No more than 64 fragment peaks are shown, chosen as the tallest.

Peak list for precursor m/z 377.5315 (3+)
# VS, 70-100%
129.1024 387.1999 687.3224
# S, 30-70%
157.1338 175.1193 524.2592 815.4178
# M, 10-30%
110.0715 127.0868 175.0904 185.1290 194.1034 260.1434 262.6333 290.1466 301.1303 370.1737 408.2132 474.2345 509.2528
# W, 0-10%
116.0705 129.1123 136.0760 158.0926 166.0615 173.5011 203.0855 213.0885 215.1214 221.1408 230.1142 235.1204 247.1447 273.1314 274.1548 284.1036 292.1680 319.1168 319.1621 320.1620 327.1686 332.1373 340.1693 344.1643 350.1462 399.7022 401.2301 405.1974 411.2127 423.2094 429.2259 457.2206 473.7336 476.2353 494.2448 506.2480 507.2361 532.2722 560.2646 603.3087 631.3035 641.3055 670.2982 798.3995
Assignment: LAMKYHPDR 0.99
PTMs: none
Formula: C50H79N15O13S
Error: +2.1 ppm
Intensity explained: 73%
Bond coverage: 8 of 8
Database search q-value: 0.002
Measured neutral mass: 1129.573 Da
Residues whose order the peaks leave open: none
What each peak is: 110.0715 = imm(H), 129.1123 = imm(R), 136.0760 = imm(Y), 157.1338 = a2, 158.0926 = y1-NH3, 175.0904 = int. AM-CO, 175.1193 = y1, 185.1290 = b2, 194.1034 = y3²⁺, 203.0855 = int. AM, 213.0885 = int. PD, 235.1204 = int. HP, 260.1434 = int. MK, 262.6333 = y4²⁺, 290.1466 = y2, 292.1680 = int. KY, 301.1303 = int. YH, 344.1643 = y5²⁺, 350.1462 = int. HPD, 370.1737 = y3-NH3, 387.1999 = y3, 399.7022 = y6-NH3²⁺, 408.2132 = y6²⁺, 423.2094 = int. MKY, 429.2259 = int. KYH, 473.7336 = y7²⁺, 474.2345 = y7²⁺ isotope, 494.2448 = int. AMKY, 506.2480 = y4-H2O, 507.2361 = y4-NH3, 509.2528 = y8²⁺, 524.2592 = y4, 560.2646 = int. MKYH, 670.2982 = y5-NH3, 687.3224 = y5, 798.3995 = y6-NH3, 815.4178 = y6

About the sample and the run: Cleavage enzyme: trypsin. The experiment used HCD for fragmentation.